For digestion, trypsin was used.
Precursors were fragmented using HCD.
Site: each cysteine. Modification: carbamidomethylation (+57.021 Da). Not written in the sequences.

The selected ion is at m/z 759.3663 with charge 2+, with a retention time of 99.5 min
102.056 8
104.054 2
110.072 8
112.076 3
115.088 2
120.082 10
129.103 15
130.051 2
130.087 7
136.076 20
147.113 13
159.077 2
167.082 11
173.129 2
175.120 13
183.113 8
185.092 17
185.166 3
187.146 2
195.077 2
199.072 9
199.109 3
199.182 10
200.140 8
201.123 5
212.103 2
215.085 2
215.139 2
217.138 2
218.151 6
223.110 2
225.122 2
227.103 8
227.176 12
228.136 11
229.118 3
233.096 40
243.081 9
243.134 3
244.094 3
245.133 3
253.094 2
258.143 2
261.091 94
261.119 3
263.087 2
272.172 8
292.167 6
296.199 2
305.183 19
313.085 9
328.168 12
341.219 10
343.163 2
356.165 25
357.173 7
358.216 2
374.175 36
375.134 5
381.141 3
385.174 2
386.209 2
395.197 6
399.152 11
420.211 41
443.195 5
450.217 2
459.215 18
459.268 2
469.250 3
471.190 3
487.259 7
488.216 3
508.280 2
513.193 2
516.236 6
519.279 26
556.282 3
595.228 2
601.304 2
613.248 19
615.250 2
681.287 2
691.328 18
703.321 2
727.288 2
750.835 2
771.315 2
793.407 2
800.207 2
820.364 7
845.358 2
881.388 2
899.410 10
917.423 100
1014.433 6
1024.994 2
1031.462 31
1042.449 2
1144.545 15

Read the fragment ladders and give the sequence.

The precursor ion at m/z 759.3663 carries charge 2+, so its neutral mass is 1516.718 Da.

y series read C-terminus first; origin at water plus a proton (19.018):
y1 147.113: +128.095 = K
y2 218.151: +71.038 = A
y3 305.183: +87.032 = S
y4 420.211: +115.028 = a gap consistent with D
y5 519.279: +99.068 = V
y7 691.328: +172.049 = a gap that fits D + G (order open)
y8 820.364: +129.036 = E
y9 917.423: +97.059 = P
y10 1031.462: +114.039 = N
y11 1144.545: +113.083 = L/I
Subtract the last y ion from the whole peptide (MH+): 373.18 = unidentified residues

For the b series, read from the N-terminus and start from a proton (1.007):
b2 261.091: +260.084 = a gap that fits E + M (order open)
b3 374.175: +113.084 = L/I
b4 487.259: +113.084 = L/I
b5 601.304: +114.045 = N

These singly charged ions give only part of the sequence: [260.084 Da]LLNPE[172.049 Da]V[115.028 Da]SAK. Any L could be I.

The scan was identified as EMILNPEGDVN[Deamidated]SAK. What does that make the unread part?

The gap of 260.084 is EM, calculated 260.083.
The gap of 172.049 is GD, calculated 172.048.
The gap of 115.028 is N[Deamidated], calculated 115.027.
Total: 1516.708 Da calculated, 1516.718 Da from the precursor.

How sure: 99%
Fragment annotation:
* 147.113 = y1 +K
* 218.151 = y2 +A
* 305.183 = y3 +S
* 420.211 = y4 +N[Deamidated]
* 519.279 = y5 +V
* 691.328 = y7 +GD
* 820.364 = y8 +E
* 917.423 = y9 +P
* 459.215 = y9^2
* 1031.462 = y10 +N
* 516.236 = y10^2
* 1144.545 = y11 +L
* 261.091 = b2 +EM
* 374.175 = b3 +I
* 487.259 = b4 +L
* 601.304 = b5 +N
* 129.103 = y1-H2O
* 130.087 = y1-NH3
* 200.140 = y2-H2O
* 201.123 = y2-NH3
* 899.410 = y9-H2O
* 1014.433 = y10-NH3
* 243.081 = b2-H2O
* 356.165 = b3-H2O
* 469.250 = b4-H2O
* 102.056 = a1
* 233.096 = a2
* 459.268 = a4
* 159.077 = int(SA)
* 199.109 = int(PE-CO)
* 199.182 = int(IL-CO)
* 212.103 = int(NP)
* 217.138 = int(MI-CO)
* 227.103 = int(PE)
* 227.176 = int(IL)
* 228.136 = int(LN)
* 245.133 = int(MI)
* 341.219 = int(ILN)
* 358.216 = int(MIL)
* 399.152 = int(PEGD)
* 613.248 = int(PEGDVN[Deamidated])
* 104.054 = M immonium